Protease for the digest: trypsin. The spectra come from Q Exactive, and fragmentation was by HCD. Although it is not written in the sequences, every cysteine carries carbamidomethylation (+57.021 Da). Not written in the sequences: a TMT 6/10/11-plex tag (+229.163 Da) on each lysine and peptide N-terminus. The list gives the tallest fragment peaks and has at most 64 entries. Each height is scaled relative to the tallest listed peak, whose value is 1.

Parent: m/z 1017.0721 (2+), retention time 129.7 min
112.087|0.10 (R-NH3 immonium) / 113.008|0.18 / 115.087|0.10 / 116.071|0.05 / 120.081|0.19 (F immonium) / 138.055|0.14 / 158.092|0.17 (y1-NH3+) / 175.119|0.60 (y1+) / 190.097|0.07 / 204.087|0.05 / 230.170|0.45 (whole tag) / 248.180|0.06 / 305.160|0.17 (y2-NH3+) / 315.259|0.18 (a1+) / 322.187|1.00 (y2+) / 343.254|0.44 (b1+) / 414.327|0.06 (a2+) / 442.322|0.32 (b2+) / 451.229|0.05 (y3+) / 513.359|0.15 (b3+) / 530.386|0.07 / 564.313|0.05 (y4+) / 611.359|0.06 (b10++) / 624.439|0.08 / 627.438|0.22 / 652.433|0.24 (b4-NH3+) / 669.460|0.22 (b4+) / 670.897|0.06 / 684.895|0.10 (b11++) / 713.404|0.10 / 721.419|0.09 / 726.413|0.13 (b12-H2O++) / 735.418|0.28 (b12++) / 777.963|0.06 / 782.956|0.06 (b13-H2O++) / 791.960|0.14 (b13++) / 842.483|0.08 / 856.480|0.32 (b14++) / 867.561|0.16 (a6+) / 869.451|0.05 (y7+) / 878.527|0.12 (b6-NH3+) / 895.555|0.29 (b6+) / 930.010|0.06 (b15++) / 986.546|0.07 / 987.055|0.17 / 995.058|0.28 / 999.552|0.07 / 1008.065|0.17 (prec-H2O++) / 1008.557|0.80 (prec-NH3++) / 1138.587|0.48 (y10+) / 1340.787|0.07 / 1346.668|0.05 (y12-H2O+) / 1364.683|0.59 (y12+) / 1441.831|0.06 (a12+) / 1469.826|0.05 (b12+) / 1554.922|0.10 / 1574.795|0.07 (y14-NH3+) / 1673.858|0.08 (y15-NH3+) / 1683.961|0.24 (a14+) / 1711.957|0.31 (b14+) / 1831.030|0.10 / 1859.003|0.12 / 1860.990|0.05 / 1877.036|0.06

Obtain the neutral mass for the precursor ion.
2032.130 Da [(m/z − 1.00728) × 2].

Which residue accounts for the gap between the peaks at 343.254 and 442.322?
For a gap of 99.068, the match is valine (V), with residue mass 99.068.

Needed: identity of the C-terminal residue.
Arginine (R)

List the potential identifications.
LVARPEPATGFTLEFR (0.99)

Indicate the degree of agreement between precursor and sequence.
The theoretical value, m/z 1017.0727, yields a relative error of -0.6 ppm.

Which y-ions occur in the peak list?
y1, y2, y3, y4, y7, y10 and y12.